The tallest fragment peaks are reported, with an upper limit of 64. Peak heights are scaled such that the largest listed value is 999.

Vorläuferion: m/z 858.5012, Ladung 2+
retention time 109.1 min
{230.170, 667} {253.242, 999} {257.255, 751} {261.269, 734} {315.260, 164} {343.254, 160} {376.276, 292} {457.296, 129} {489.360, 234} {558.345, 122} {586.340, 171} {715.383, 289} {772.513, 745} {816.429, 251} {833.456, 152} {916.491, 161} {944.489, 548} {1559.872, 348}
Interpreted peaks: 376.28 y1 | 489.36 y2 | 772.51 y5 | 343.25 b1 | 457.30 b2 | 586.34 b3 | 715.38 b4 | 816.43 b5 | 944.49 b6 | 315.26 a1 | 558.35 a3 | 916.49 a6 | 230.17 tag ion
Best hit: [TMT6plex]-LNEETQPSVLK[TMT6plex] [high, 99%]
Elemental formula: C70[13C]8H132N16[15N]2O24
Precursor error: +0.4 ppm
Matched intensity: 57%
Order taken from the database: P7-V9

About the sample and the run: Organism: Mytilus galloprovincialis. Sample conditions: run type: fraction series; material: gills; mixed conditions: control, solvent control (acetone) and TDCPP 10 µg/L at 7 and 28 days; extract: high pH reversed-phase peptide fraction; fraction: fraction 4. Enzymatic digestion was performed using trypsin. Mass spectrometer: LTQ Orbitrap Elite.